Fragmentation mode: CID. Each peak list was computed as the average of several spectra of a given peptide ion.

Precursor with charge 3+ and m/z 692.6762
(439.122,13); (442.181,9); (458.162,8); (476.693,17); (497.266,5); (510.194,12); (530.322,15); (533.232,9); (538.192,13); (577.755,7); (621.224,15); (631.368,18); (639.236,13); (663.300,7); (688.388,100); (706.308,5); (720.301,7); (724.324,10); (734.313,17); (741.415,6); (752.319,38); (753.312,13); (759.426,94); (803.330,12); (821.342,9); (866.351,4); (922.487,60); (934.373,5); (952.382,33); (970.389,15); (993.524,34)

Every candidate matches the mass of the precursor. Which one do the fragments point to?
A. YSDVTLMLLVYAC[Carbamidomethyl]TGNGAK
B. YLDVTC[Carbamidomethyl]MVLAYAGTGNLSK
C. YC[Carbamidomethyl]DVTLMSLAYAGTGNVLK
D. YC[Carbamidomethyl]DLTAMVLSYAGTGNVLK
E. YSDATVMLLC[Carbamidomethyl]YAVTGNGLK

C

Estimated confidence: very strong
Ion assignments:
mz,ion
439.122,b3
497.266,y10++
510.194,a4
530.322,y5
538.192,b4
621.224,b5-H2O
631.368,y6
639.236,b5
688.388,y7
724.324,a6
734.313,b6-H2O
741.415,y8-H2O
752.319,b6
753.312,b6 isotope
759.426,y8
922.487,y9
952.382,b8-H2O
970.389,b8
993.524,y10